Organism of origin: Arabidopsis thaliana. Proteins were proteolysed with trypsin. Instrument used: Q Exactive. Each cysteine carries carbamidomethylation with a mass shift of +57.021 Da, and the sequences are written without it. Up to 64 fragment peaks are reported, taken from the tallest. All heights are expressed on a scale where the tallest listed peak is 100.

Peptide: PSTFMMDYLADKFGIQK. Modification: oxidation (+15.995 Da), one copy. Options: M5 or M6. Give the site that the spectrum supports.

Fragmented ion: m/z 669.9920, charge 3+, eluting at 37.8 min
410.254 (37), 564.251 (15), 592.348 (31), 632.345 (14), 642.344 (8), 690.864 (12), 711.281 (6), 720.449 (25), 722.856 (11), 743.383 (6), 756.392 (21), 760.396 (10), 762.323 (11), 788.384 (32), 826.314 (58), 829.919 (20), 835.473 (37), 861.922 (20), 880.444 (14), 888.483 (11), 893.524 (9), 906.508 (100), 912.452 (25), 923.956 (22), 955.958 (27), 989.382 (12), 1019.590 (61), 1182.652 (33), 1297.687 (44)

Evidence: b5 at 564.251 and y12^2 at 722.856. Fits M6. Does not fit M5. The modification resides on M6; written in full, PSTFMM(ox)DYLADKFGIQK.

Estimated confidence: 0.90
Alternatives: PSTFM(ox)MDYLADKFGIQK, 0.05
Labelled peaks (best match): 592.348 y5 | 720.449 y6 | 835.473 y7 | 906.508 y8 | 1019.590 y9 | 1182.652 y10 | 1297.687 y11 | 722.856 y12^2 | 788.384 y13^2 | 861.922 y14^2 | 912.452 y15^2 | 955.958 y16^2 | 564.251 b5 | 711.281 b6 | 826.314 b7 | 989.382 b8 | 888.483 y8-H2O | 690.864 y12-CH4SO^2 | 829.919 y14-CH4SO^2 | 880.444 y15-CH4SO^2 | 923.956 y16-CH4SO^2